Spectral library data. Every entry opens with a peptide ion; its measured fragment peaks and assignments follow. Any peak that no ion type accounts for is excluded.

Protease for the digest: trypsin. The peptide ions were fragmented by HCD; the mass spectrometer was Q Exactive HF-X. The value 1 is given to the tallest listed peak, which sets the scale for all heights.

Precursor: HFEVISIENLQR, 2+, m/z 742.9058
110.073 0.87 H immonium
120.083 0.11 F immonium
173.131 0.05 internal IS-CO
175.124 0.13 y1
201.127 0.08 internal IS
257.143 0.61 a2
277.122 0.11 internal FE
285.138 1.00 b2
376.189 0.07 internal FEV
396.172 0.34 b3-H2O
414.182 0.26 b3
485.254 0.09 a4
513.251 0.34 b4
530.313 0.12 y4
598.345 0.05 a5
626.338 0.15 b5
659.356 0.12 y5
695.365 0.07 b6-H2O
713.373 0.04 b6
733.900 0.17 precursor-H2O++
772.439 0.12 y6
859.474 0.55 y7
972.559 0.50 y8
1071.628 0.36 y9
1200.672 0.95 y10
1347.742 0.45 y11
How sure: confident, 99%

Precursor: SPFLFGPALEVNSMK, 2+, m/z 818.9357
120.082 0.72 F immonium
129.104 0.08 y1-H2O
130.088 0.04 y1-NH3
147.115 0.09 y1
157.099 0.23 a2
185.094 0.34 b2
201.126 0.06 internal EV-CO
217.137 0.11 internal PF-CO
229.121 0.05 internal EV
233.168 0.12 internal FL-CO
245.132 0.20 internal PF
261.163 0.10 internal FL
314.154 0.19 b3-H2O
332.164 1.00 b3
358.217 0.14 internal PFL
365.188 0.05 y3
417.255 0.24 a4
427.240 0.08 b4-H2O
445.250 0.42 b4
479.234 0.18 y4
494.766 0.04 y9++
505.286 0.04 internal PFLF
564.327 0.12 a5
574.313 0.07 b5-H2O
578.304 0.15 y5
592.321 0.12 b5
631.333 0.06 b6-H2O
649.342 0.07 b6
707.345 0.12 y6
809.922 0.08 precursor-H2O++
810.421 0.11 precursor-NH3++
988.525 0.42 y9
1045.548 0.72 y10
1192.617 0.58 y11
1305.702 0.12 y12
1452.780 0.05 y13
1453.773 0.06 y13 iso1
How sure: confident, 99%

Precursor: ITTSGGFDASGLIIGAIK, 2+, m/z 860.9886
120.083 0.25 F immonium
129.104 0.27 y1-H2O
130.088 0.13 y1-NH3
147.115 0.36 y1
171.079 0.13 internal TS-H2O
185.095 0.11 internal TT-H2O
187.146 0.48 a2
189.090 0.11 internal TS
197.131 0.44 b2-H2O
199.184 0.20 internal LI-CO
203.106 0.10 internal TT
215.142 0.54 b2
227.177 0.09 internal LI
260.200 0.31 y2
298.180 0.56 b3-H2O
303.134 0.08 internal TSGG
331.238 0.12 y3
385.213 0.23 b4-H2O
388.261 0.84 y4
501.346 0.58 y5
614.435 0.29 y6
727.519 0.09 y7
744.915 0.14 y16-H2O++
753.920 0.14 y16++
784.539 0.49 y8
871.572 0.74 y9
942.611 0.67 y10
1057.638 1.00 y11
1204.712 0.34 y12
1261.729 0.42 y13
1318.756 0.64 y14
1405.788 0.48 y15
1506.840 0.33 y16
How sure: confident, 99%

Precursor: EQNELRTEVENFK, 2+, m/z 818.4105
102.056 0.17 a1
120.083 0.50 F immonium
129.104 0.68 y1-H2O
130.088 0.35 y1-NH3
147.115 0.68 y1
294.185 0.44 y2
408.230 0.38 y3
537.273 0.19 y4
809.407 1.00 precursor-H2O++
1000.482 0.21 b8
1099.561 0.22 b9
1228.591 0.39 b10
1342.647 0.32 b11
How sure: fairly confident, 95%

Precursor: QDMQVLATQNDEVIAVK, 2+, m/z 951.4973
101.073 0.11 a1
129.104 0.21 y1-H2O
147.115 0.26 y1
228.137 0.13 internal QV
244.095 0.31 b2
246.184 0.15 y2
260.109 0.26 internal MQ
317.221 0.32 y3
358.110 0.19 b3-NH3
359.178 0.12 internal MQV
375.138 0.55 b3
430.306 0.28 y4
474.207 0.20 internal DMQV
485.184 0.14 b4-H2O
486.172 0.45 b4-NH3
503.198 0.40 b4
584.256 0.13 b5-H2O
585.241 0.54 b5-NH3
602.264 0.33 b5
698.325 0.14 b6-NH3
715.349 0.12 b6
769.368 0.11 b7-NH3
786.392 0.12 b7
942.486 0.37 precursor-H2O++
998.531 0.10 y9-NH3
1015.562 0.24 y9
1116.601 0.72 y10
1187.641 1.00 y11
1300.727 0.85 y12
1399.794 0.36 y13
How sure: confident, 99%